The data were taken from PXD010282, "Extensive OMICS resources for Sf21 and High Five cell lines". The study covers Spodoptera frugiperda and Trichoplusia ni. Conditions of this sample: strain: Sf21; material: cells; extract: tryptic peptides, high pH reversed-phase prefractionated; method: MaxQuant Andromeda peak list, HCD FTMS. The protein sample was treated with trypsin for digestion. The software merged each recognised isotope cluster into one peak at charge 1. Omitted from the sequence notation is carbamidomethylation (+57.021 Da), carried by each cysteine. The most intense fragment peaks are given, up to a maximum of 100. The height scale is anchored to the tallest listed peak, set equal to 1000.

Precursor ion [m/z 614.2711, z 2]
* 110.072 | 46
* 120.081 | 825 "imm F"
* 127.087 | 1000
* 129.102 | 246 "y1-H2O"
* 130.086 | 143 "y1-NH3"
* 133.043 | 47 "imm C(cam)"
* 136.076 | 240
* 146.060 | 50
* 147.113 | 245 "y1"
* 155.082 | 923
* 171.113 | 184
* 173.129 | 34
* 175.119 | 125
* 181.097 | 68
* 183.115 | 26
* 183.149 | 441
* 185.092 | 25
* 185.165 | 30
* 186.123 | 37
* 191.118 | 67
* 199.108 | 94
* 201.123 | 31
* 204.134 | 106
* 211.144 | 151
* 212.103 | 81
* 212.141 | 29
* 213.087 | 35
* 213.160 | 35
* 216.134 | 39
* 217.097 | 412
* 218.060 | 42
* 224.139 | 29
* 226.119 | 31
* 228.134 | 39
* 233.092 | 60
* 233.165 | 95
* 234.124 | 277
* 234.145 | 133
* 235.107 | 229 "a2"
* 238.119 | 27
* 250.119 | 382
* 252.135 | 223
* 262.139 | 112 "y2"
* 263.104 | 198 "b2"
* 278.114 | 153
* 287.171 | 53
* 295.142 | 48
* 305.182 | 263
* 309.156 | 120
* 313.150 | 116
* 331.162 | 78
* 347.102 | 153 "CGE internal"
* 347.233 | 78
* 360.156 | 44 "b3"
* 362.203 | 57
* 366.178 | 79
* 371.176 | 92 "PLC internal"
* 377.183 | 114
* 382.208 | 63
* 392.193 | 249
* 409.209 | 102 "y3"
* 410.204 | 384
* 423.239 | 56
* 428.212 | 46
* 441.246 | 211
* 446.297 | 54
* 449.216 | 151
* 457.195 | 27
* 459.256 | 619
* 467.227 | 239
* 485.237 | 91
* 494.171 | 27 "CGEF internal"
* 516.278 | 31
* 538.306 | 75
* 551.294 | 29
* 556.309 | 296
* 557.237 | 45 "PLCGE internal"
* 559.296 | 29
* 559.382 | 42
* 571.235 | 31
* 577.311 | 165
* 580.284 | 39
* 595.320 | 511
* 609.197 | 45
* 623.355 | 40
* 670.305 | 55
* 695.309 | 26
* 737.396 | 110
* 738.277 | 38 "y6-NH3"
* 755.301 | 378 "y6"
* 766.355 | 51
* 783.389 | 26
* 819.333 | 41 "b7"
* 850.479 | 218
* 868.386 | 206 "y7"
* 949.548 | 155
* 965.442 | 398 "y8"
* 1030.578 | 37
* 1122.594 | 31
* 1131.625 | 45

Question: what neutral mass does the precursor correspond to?
Neutral mass: 1226.528 Da; formula: (m/z − 1.00728) × 2.

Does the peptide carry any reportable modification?
No modifications to list.

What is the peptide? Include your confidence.
FDPLCGEFDK, confident

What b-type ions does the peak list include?
b2, b3 and b7.

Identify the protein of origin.
rRNA biogenesis protein RRP36 (SFRICE_022501, A0A2H1X124, Spodoptera frugiperda), residues 100 to 109; number of other genes with the same peptide: 2.

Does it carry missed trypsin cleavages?
None were missed.